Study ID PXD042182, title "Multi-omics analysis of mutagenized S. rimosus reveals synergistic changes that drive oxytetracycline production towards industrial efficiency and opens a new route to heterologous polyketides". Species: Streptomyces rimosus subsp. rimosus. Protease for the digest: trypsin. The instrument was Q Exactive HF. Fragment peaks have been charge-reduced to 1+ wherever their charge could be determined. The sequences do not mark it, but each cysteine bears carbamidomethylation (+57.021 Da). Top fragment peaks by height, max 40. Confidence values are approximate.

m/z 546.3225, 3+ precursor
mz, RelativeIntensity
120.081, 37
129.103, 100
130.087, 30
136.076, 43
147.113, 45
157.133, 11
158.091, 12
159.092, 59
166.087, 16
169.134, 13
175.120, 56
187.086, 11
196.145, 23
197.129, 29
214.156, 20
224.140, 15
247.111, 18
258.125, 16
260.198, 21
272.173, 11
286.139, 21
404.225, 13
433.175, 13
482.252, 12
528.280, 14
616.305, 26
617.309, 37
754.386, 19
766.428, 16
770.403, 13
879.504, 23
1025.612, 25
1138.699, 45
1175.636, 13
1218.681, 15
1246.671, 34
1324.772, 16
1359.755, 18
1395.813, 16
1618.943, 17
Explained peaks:
- y1-H2O+, 129.103
- y1-NH3+, 130.087
- y1+, 147.113
- W immonium, 159.092
- a2+, 214.156
- b2-H2O+, 224.140
- y2+, 260.198
- y9+, 1025.612
- y10+, 1138.699
- b10-H2O+, 1175.636
- b11-H2O+, 1246.671
- y11+, 1324.772
- b12-H2O+, 1359.755
- y12+, 1395.813
First choice: QLAWLVDRPNALIK
Assignment confidence: 90%
Runners-up: -
PTMs: none; Formula: C76H125N21O19; Calculated monoisotopic mass: 1635.9461 Da; Mass error: -0.2 ppm; Matched intensity: 46%; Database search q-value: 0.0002; Protein: Transaldolase (tal2, A0ABY3ZE15); Taxon: Streptomyces rimosus; Neutral mass: 1635.946 Da